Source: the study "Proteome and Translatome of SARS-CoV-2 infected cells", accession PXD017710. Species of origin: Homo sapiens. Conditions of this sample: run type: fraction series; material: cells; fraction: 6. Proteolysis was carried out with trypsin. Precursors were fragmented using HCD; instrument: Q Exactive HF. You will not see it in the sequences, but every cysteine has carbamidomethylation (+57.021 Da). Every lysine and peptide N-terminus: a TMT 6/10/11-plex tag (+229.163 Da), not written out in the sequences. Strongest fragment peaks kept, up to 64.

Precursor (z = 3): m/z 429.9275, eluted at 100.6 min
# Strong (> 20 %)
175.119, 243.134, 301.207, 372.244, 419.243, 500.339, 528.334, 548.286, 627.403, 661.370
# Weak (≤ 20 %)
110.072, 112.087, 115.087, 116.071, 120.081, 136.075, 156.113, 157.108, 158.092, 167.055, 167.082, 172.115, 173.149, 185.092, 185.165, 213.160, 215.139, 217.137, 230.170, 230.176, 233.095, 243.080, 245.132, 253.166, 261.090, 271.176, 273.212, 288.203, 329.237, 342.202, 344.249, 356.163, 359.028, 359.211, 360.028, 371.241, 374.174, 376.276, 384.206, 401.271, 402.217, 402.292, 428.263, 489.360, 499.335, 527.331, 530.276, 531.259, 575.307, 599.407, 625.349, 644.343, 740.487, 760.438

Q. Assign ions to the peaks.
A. y1 (175.119), y2 (288.203), y3 (419.243), y4 (548.286), y5 (661.370), y6 (760.438), b1 (301.207), b2 (372.244), b4 (528.334), b5 (627.403), b6 (740.487), y1-H2O (157.108), y1-NH3 (158.092), y2-NH3 (271.176), y3-NH3 (402.217), y4-H2O (530.276), y4-NH3 (531.259), y5-NH3 (644.343), a1 (273.212), a2 (344.249), a3 (401.271), a4 (500.339), a5 (599.407), VL-CO internal (185.165), VL internal (213.160), LE-CO internal (215.139), MI-CO internal (217.137), EM-CO internal (233.095), EM-H2O internal (243.080), LE internal (243.134), MI internal (245.132), EM internal (261.090), VLE internal (342.202), LEM-H2O internal (356.163), LEM internal (374.174), imm(R-NH3) (112.087), whole tag (230.170)

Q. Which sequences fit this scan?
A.
1. AAGVVLEMIR (almost certain, 99%)

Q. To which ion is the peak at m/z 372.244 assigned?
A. m/z 372.244 is due to b2, that is, the first 2 residues (AA), charge 1+.

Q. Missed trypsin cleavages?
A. No missed sites.

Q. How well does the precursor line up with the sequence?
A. The calculated m/z equals 429.9267; accordingly, the error equals +1.8 ppm.